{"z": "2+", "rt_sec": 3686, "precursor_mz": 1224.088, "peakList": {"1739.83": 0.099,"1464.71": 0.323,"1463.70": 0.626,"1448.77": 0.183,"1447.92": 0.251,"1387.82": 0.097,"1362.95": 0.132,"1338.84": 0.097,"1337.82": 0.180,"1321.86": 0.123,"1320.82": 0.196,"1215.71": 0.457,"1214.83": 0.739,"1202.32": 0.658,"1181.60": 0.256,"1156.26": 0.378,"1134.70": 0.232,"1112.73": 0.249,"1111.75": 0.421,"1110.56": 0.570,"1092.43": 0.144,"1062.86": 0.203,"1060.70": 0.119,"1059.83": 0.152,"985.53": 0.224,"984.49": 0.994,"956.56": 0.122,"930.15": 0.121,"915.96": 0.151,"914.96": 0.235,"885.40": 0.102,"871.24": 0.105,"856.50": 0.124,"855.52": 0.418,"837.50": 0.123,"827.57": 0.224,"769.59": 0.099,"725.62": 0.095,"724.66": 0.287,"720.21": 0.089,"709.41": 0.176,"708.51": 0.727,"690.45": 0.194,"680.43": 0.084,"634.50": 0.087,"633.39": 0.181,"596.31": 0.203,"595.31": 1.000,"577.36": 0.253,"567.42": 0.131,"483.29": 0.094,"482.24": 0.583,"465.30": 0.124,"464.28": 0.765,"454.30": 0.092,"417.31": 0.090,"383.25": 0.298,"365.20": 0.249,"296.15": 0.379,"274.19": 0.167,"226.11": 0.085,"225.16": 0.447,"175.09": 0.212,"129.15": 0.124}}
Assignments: 175.09: y1 | 417.31: y3 | 1110.56: y10 | 1181.60: y11 | 1463.70: y14 | 1739.83: y16 | 225.16: b2 | 296.15: b3 | 383.25: b4 | 482.24: b5 | 595.31: b6 | 708.51: b7 | 855.52: b8 | 984.49: b9 | 1337.82: b13 | 1092.43: y10-H2O | 365.20: b4-H2O | 464.28: b5-H2O | 577.36: b6-H2O | 690.45: b7-H2O | 837.50: b8-H2O | 1134.70: b11-H2O | 454.30: a5 | 567.42: a6 | 680.43: a7 | 827.57: a8 or y7 | 956.56: y8 or a9 | 1214.83: parent-H2O++ | 465.30: b5-H2O 13C | 483.29: b5 13C | 596.31: b6 13C | 709.41: b7 13C | 856.50: b8 13C | 985.53: b9 13C | 1111.75: y10 13C | 1338.84: b13 13C | 1464.71: y14 13C
Sequence: SHASVIIFEPANAPGECSGYIER
Match probability: 99%
Molecular formula: C107H163N29O35S | Bonds covered: 12 of 22 | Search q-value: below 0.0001 | Source protein: Paternally-expressed gene 3 protein (Peg3, Q3URU2) | Neutral mass: 2446.161 Da

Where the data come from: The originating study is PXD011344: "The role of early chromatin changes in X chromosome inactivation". The biological source of the sample is Mus musculus. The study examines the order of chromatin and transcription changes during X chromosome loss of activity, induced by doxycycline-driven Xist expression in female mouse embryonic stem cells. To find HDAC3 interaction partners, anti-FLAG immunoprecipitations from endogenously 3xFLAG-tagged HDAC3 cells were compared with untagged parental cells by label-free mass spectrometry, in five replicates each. Conditions of this sample: strain: TX1072 female embryonic stem cell line or derived clone; material: embryonic stem cell nuclear extract; extract: anti-FLAG immunoprecipitation, on-bead digest. Peptides were produced with trypsin as the protease. Acquired on Orbitrap Fusion with HCD. Low-resolution MS/MS; allow 0.5 m/z on fragment masses.